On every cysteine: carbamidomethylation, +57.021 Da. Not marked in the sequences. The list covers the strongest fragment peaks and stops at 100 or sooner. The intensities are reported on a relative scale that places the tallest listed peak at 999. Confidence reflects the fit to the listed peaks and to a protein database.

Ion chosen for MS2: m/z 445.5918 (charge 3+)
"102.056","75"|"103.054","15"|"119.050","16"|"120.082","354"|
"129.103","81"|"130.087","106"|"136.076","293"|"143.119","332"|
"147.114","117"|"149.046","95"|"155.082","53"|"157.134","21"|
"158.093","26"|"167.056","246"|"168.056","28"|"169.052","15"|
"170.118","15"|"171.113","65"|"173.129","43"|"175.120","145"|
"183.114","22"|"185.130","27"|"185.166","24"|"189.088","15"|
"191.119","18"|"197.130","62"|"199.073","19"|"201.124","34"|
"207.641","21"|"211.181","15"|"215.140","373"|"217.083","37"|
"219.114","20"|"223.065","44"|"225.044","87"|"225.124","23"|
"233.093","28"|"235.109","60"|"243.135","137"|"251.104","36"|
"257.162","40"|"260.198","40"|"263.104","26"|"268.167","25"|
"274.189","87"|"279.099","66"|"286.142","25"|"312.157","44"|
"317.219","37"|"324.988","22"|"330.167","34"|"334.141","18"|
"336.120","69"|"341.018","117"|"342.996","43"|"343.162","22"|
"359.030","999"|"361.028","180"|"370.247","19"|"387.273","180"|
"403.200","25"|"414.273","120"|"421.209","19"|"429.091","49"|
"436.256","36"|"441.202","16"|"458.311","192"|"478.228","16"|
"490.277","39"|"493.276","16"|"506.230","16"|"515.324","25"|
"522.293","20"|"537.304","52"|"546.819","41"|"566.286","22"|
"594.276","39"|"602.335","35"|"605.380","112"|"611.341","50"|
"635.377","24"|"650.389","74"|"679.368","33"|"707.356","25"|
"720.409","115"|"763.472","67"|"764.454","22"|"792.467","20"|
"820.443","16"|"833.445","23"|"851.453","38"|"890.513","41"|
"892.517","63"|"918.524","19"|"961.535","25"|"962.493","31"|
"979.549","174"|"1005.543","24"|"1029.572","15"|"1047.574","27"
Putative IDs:
1. IELSELLTPGLK and a sodium ion in place of a proton (+21.982 Da), position not fixed by the fragments, strong
Source protein: Mitochondrial outer membrane protein porin (POR1, P83781); Position in protein: 84-95; Protein's organism: Candida albicans; Precursor neutral mass: 1333.754 Da
Peak annotations: 102.056 -> E immonium, 129.103 -> y1-18, 130.087 -> y1-17, 147.114 -> y1, 207.641 -> y4^2+, 215.140 -> a2, 225.124 -> b2-18, 243.135 -> b2, 260.198 -> y2, 268.167 -> PGL internal, 312.157 -> ELS-18 internal, 317.219 -> y3, 330.167 -> ELS internal, 414.273 -> y4, 490.277 -> y9^2+, 515.324 -> y5, 546.819 -> y10^2+, 566.286 -> a5, 594.276 -> b5, 602.335 -> y11-18^2+, 611.341 -> y11^2+, 679.368 -> a6, 707.356 -> b6, 820.443 -> b7, 892.517 -> y8, 961.535 -> y9-18, 979.549 -> y9

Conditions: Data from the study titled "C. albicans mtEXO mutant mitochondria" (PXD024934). Species: Candida albicans. Sample details: material: isolated mitochondria; extract: FASP trypsin digest. The peptides result from digestion with trypsin. MS2 spectra: HCD, acquired on LTQ Orbitrap Elite.